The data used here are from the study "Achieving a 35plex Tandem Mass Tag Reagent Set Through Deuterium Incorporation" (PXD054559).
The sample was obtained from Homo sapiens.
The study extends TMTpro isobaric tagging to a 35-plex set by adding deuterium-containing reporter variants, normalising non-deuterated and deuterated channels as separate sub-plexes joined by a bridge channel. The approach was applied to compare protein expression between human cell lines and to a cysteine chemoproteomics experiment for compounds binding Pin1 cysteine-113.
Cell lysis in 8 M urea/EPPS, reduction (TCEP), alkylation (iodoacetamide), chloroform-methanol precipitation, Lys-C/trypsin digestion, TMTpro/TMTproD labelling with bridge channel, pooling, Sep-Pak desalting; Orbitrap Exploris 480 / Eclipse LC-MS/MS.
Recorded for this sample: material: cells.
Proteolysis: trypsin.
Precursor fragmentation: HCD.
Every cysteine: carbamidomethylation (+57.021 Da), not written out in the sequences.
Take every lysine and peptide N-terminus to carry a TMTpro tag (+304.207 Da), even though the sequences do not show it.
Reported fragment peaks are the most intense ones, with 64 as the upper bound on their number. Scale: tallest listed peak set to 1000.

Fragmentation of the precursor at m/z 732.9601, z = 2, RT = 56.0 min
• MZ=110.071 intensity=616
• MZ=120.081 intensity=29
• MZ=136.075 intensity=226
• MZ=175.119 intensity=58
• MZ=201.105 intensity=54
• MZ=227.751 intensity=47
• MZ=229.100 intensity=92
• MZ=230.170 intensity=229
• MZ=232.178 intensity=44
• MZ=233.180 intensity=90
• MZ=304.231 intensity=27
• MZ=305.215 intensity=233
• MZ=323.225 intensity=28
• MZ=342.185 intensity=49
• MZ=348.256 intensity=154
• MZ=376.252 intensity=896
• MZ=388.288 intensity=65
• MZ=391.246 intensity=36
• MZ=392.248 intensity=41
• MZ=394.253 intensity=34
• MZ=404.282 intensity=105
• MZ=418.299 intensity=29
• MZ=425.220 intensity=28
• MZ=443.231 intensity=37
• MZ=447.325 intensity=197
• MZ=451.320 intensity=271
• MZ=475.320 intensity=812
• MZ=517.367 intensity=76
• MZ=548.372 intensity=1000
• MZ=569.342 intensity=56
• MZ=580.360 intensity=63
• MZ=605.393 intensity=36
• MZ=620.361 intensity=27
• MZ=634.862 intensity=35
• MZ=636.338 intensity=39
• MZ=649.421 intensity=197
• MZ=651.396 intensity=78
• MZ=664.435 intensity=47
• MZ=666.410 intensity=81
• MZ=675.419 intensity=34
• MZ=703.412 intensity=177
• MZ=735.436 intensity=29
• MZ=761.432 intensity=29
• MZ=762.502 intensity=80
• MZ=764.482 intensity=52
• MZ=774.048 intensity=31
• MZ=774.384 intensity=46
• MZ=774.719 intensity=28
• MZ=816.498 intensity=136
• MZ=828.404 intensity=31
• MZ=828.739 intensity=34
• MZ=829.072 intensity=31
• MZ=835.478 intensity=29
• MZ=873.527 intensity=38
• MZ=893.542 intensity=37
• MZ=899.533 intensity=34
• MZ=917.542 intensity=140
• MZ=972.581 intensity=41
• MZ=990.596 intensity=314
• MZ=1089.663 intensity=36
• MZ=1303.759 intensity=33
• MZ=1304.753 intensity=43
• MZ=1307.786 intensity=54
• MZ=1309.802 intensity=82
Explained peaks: {"451.32": "y1 +K", "548.37": "y2 +P", "649.42": "y3 +T", "762.50": "y4 +L", "893.54": "y5 +M", "990.60": "y6 +P", "1089.66": "y7 +V", "376.25": "b1 +A", "475.32": "b2 +V", "703.41": "b4 +PM", "816.50": "b5 +L", "917.54": "b6 +T", "972.58": "y6-H2O", "899.53": "b6-H2O", "348.26": "a1", "447.33": "a2", "675.42": "a4", "201.11": "int. PM-CO", "229.10": "int. PM", "342.19": "int. PML", "443.23": "int. PMLT", "305.22": "intact tag"}
Candidate: AVPMLTPK [99%]
Calculated monoisotopic mass: 1463.9031 Da
Precursor mass error: +1.7 ppm
Intensity explained: 64%
Cleavages seen: 7 of 7
Species: Homo sapiens
Neutral mass: 1463.906 Da
Stretches of unproven order: none